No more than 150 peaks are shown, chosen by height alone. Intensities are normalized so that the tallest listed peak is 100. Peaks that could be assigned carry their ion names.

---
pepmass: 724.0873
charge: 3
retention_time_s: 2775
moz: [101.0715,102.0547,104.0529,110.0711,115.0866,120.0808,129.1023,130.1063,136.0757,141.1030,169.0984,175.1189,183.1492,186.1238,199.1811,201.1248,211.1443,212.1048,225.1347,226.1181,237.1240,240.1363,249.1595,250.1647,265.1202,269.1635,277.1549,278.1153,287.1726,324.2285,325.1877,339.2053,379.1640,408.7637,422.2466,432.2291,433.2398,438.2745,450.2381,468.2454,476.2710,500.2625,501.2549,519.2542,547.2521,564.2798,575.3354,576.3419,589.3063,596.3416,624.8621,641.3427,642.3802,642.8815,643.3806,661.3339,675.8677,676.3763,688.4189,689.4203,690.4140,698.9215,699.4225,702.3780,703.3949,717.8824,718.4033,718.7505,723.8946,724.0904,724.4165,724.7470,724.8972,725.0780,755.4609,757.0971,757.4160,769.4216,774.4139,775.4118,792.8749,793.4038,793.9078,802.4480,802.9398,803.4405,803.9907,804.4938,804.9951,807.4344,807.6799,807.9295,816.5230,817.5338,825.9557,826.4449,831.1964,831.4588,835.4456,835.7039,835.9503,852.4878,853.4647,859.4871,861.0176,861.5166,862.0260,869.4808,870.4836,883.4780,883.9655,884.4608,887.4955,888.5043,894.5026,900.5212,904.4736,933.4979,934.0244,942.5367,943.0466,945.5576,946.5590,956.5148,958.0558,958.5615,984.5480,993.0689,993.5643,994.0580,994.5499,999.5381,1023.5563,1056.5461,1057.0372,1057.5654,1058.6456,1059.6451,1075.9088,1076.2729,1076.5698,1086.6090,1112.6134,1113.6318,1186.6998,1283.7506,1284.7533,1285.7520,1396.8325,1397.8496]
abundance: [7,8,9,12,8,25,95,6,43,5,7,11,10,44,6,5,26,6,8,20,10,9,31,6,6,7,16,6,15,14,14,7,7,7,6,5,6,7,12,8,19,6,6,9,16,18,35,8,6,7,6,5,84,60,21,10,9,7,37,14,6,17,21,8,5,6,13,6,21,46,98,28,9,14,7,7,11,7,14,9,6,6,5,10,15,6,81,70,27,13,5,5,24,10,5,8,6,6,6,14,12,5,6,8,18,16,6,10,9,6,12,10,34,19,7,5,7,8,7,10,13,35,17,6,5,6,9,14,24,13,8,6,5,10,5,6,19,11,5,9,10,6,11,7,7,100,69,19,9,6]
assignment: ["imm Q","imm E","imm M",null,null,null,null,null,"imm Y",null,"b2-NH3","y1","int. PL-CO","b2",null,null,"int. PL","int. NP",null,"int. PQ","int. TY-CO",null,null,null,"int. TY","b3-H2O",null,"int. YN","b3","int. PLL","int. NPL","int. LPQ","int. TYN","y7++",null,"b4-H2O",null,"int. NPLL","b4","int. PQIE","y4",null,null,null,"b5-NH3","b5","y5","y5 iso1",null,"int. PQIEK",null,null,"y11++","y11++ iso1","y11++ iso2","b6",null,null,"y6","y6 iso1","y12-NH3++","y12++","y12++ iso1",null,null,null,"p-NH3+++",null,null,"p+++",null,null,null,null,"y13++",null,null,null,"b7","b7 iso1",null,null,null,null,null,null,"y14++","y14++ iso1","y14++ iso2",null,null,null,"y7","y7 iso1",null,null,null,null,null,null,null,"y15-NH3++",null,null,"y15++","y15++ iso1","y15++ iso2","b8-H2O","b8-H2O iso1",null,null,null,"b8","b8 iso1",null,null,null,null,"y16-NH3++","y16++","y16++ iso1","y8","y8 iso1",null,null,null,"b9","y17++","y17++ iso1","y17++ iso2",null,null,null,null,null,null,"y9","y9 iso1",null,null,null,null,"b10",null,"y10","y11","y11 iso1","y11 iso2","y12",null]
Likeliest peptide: GKTYNPLLPQIEKLVAVMR
Estimated probability: 0.99
Close rivals: nothing close
Calculated mass: 2169.2344 Da | Explained intensity: 64% | Cleavages seen: 15 of 18 | Organism: Akkermansia muciniphila | Precursor neutral mass: 2169.240 Da

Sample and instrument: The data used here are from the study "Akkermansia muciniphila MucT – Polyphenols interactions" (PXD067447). This one is from Akkermansia muciniphila ATCC BAA-835. Conditions of this sample: strain: MucT (ATCC BAA-835); material: cells; medium: basal medium; treatment: vehicle control; time: 12 h. The digesting enzyme was trypsin. Measured on Orbitrap Exploris 480 (HCD).